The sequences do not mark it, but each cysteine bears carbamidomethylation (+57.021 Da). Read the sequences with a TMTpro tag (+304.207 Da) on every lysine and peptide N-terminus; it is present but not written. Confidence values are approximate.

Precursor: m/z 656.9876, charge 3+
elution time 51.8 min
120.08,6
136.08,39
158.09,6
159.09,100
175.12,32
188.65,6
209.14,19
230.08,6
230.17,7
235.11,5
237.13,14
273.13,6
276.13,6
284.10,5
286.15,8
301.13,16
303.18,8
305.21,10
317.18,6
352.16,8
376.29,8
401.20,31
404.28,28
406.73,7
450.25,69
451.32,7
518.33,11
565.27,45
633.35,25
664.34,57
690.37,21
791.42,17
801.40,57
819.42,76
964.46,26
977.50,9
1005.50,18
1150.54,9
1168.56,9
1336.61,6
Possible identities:
1. VNDGEWYHVDFQR 99%
Molecular formula: C83[13C]7H126N22[15N]2O26; Calculated mass: 1967.9451 Da; Mass error: -2.1 ppm; Cleavages seen: 12 of 12; Neutral mass: 1967.941 Da
Fragment matches:
Imm-W 159.09
b5 819.42
y3 450.25
y5 664.34
y6 801.40
y4 565.27
Imm-Y 136.08
y1 175.12
y6 2+ 401.20
b1 404.28
y7 964.46
b3 633.35
b4 690.37
internal HV-CO 209.14
b6 1005.50
a5 791.42
internal YH 301.13
internal HV 237.13
b2 518.33
whole tag 305.21
b7 1168.56
y8 1150.54
a6 977.50
y2 303.18
y2-NH3 286.15
a1 376.29
internal HVD 352.16
Imm-F 120.08
internal FQ 276.13
internal ND 230.08
internal YH-CO 273.13
y1-NH3 158.09
y10 1336.61

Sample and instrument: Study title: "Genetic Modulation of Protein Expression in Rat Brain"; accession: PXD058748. Sample species: Rattus norvegicus. Sample details: material: whole brain. Protein cleavage by trypsin. Instrument: Orbitrap Fusion (fragmentation by HCD).